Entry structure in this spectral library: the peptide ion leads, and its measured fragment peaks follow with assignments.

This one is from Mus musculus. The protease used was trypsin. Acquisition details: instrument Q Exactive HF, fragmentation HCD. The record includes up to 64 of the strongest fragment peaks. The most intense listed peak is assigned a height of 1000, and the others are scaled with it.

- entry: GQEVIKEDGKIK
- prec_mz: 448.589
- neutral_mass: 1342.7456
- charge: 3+
peak_mz,Relative,annotation
101.072,60,imm(Q)
102.055,75,imm(E)
110.071,228,
110.538,51,
129.066,114,
129.102,1000,y(1)-H2O
130.086,199,y(1)-NH3
138.179,53,
141.471,44,
147.113,322,y(1)
155.118,181,
158.092,42,a(2)
169.061,115,b(2)-NH3
175.118,177,
185.093,47,
185.165,118,
186.087,196,b(2)
186.124,52,
187.144,309,
199.106,58,
201.122,65,
203.122,82,
213.160,89,
215.139,62,
223.155,86,
224.063,76,
229.116,67,
231.123,237,
234.145,113,
240.098,62,
242.186,47,y(2)-H2O
251.151,69,
303.936,76,
303.975,91,
305.179,72,
360.028,100,
361.027,217,
409.244,93,y(7)(2+)
430.262,83,
439.739,95,
445.310,83,y(4)
466.289,57,
491.260,63,
492.245,113,
507.804,93,
515.318,54,y(9)(2+)
530.340,72,
543.275,57,
560.339,122,y(5)
570.830,74,y(10)-H2O(2+)
579.841,109,y(10)(2+)
609.726,61,
644.371,76,
646.400,65,
671.369,68,y(6)-H2O
680.364,159,
689.380,146,y(6)
799.471,77,y(7)-H2O
846.423,125,
847.419,131,
ID confidence: 0.99

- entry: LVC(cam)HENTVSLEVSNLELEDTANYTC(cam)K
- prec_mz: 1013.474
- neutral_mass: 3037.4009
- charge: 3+
peak_mz,Relative,annotation
243.134,190,internal LE
253.378,169,
253.407,205,
289.161,173,
303.948,361,
307.143,360,y(2)
315.170,128,
330.167,168,internal SLE
360.200,312,
408.191,598,y(3)
427.186,128,
518.224,129,
530.343,525,
571.257,342,y(4)
608.263,136,
639.296,175,b(5)
641.806,238,b(11)(2+)
685.300,447,y(5)
686.320,163,
723.295,128,
738.372,190,
742.420,232,
753.326,133,b(6)
756.334,233,y(6)
848.417,306,b(15)(2+)
854.389,272,b(7)
857.384,357,y(7)
858.400,145,
866.418,358,
935.438,403,b(8)-H2O
937.430,132,
950.483,1000,
953.454,695,b(8)
955.409,134,
969.553,133,
972.403,688,y(8)
979.505,308,
993.001,160,
994.501,156,
995.557,161,
996.538,389,
1022.475,346,b(9)-H2O
1040.485,205,b(9)
1083.465,156,
1101.451,817,y(9)
1108.557,352,
1135.553,286,b(10)-H2O
1153.566,265,b(10)
1214.542,865,y(10)
1215.525,504,
1216.566,157,
1239.582,411,
1282.608,644,b(11)
1325.579,359,y(11)-H2O
1343.571,698,y(11)
1345.638,183,
1368.649,309,
1381.675,234,b(12)
1431.743,145,
1456.662,285,y(12)
1457.695,131,
1482.679,350,
1590.780,137,
1657.733,167,y(14)
ID confidence: 0.99

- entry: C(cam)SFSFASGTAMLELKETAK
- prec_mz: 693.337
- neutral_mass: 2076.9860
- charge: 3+
peak_mz,Relative,annotation
147.113,343,y(1)
157.061,410,
159.076,160,internal AS
169.134,333,
175.053,262,
191.117,163,
197.128,152,
207.113,666,internal SF-CO
215.139,170,
218.150,184,y(2)
220.075,1000,a(2)
228.097,163,
230.060,321,b(2)-H2O
233.132,577,
234.146,277,
235.107,528,internal SF
240.134,143,
248.070,826,b(2)
261.125,167,
286.117,148,
299.134,162,
303.948,180,
304.128,148,
306.144,232,internal SFA
319.199,226,y(3)
362.138,194,
364.166,264,
377.126,668,b(3)-H2O
395.138,471,b(3)
430.229,143,y(4)-H2O
434.263,222,
448.241,380,y(4)
464.162,143,b(4)-H2O
567.314,147,y(10)(2+)
573.331,141,
576.336,373,y(5)
646.354,240,y(12)(2+)
689.419,538,y(6)
689.867,446,y(13)(2+)
690.398,180,
716.379,216,y(14)-H2O(2+)
725.386,377,y(14)(2+)
798.917,191,y(15)(2+)
799.423,208,y(15)(2+)+i
800.440,163,
818.463,911,y(7)
842.436,297,y(16)(2+)
845.426,136,
849.482,134,
915.965,199,y(17)(2+)
916.469,286,y(17)(2+)+i
931.546,988,y(8)
1037.538,187,
1062.584,925,y(9)
1075.604,481,
1124.579,647,
1133.621,677,y(10)
1144.610,170,
1234.667,245,y(11)
1291.696,449,y(12)
1378.729,644,y(13)
1380.707,176,
1449.776,241,y(14)
1450.744,189,
ID confidence: 0.99